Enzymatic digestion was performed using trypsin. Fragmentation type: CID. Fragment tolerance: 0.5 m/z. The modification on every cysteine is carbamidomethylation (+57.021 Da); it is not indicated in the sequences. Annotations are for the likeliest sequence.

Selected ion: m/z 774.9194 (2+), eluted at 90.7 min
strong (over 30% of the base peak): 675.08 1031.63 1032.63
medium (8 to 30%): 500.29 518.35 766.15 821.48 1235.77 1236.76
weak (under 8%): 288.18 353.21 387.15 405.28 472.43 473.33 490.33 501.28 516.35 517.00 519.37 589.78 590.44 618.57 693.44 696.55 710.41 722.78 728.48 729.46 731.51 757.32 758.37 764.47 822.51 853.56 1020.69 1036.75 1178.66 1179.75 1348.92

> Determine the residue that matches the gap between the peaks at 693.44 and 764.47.
Observed 71.03, residue mass 71.04, matched to alanine (A).

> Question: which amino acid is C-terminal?
Lysine, i.e. K.

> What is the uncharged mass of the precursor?
From (m/z − 1.00728) × 2 we get 1547.824 Da.

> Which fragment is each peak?
353.21: b4-H2O, 490.33: a5, 500.29: b5-H2O, 501.28: b5-H2O isotope, 516.35: y10^2+, 518.35: b5, 519.37: b5 isotope, 618.57: y12^2+, 675.08: y13^2+, 693.44: y6, 710.41: b7-H2O, 728.48: b7, 729.46: b7 isotope, 764.47: y7, 766.15: parent-H2O^2+, 821.48: y8, 822.51: y8 isotope, 1031.63: y10, 1032.63: y10 isotope, 1178.66: y11, 1179.75: y11 isotope, 1235.77: y12, 1236.76: y12 isotope, 1348.92: y13

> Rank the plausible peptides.
  TVIGFPLGANTTETK (99%)